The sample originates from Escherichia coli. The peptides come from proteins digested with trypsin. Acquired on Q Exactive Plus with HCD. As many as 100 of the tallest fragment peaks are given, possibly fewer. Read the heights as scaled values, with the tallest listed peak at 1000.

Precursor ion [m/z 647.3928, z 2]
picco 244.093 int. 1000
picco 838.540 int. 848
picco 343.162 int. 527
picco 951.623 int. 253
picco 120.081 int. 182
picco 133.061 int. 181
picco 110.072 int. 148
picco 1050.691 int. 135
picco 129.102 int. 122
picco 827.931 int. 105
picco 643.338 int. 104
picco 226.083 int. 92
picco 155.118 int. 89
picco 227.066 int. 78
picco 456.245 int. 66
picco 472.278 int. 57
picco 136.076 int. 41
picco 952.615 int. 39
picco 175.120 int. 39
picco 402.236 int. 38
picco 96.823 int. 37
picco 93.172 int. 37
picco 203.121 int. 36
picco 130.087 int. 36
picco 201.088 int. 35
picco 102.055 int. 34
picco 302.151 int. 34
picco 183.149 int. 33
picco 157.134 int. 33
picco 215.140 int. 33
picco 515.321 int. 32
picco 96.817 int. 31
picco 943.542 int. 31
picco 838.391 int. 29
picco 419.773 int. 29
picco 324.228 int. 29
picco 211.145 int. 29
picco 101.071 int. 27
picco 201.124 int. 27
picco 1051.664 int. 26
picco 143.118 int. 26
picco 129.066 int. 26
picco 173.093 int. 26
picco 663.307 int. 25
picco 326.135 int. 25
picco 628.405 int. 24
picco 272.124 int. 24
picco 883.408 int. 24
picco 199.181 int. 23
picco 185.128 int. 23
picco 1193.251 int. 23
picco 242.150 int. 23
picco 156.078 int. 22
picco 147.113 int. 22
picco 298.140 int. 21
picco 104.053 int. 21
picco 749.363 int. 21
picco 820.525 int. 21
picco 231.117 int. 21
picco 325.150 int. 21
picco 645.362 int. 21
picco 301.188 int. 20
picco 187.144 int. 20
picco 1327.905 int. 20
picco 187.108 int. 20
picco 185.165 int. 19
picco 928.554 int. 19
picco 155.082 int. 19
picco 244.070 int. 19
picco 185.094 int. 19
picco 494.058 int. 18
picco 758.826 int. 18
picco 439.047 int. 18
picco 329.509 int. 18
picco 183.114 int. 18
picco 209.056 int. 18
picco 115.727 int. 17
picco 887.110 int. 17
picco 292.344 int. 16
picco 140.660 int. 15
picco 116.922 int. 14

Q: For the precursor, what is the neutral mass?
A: 1292.771 Da, found by subtracting 1.00728 from the m/z and multiplying the difference by 2.

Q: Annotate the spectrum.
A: b2+ 244.093; y8+ 838.540; b3+ 343.162; y9+ 951.623; y10+ 1050.691; y1-H2O+ 129.102; b2-H2O+ 226.083; b2-NH3+ 227.066; b4+ 456.245; y4+ 402.236; y1-NH3+ 130.087; internal LP-CO 183.149; internal LT 215.140; y5+ 515.321; y8++ 419.773; internal LPL 324.228; internal LP 211.145; imm Q 101.071; b3-NH3+ 326.135; y6+ 628.405; y1+ 147.113; y8-H2O+ 820.525; b3-H2O+ 325.150; y3+ 301.188; internal LT-CO 187.144; internal GP 155.082

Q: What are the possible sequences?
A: DQVLPLILTGPK (99%)